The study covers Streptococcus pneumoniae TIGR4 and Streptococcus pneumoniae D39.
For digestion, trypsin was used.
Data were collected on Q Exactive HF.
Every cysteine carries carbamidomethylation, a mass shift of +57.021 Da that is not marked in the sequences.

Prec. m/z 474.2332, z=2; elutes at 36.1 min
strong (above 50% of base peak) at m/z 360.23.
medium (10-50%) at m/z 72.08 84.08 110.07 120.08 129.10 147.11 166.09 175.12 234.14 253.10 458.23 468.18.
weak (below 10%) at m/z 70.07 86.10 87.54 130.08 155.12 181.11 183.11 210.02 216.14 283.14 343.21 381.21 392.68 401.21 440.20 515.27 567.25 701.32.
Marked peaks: 147.11 (y(1) +K), 234.14 (y(2) +S), 381.21 (y(3) +F), 253.10 (b(2) +HD), 468.18 (b(5) +SGA), 567.25 (b(6) +V), 129.10 (y(1)-H2O), 130.08 (y(1)-NH3), 216.14 (y(2)-H2O), 72.08 (immonium V), 84.08 (immonium K-NH3), 110.07 (immonium H), 120.08 (immonium F)
Best match: HDSGAVFSK
Est. probability: 99%
Modified residues: none
Error: +1.1 ppm
Matched intensity: 45%
Bonds covered: 5 of 8
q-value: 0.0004
Source protein: Aspartate carbamoyltransferase catalytic subunit (pyrB, Q04K46)
Protein positions: 227-235
Residues the ladder does not order: H1-D2, S3-A5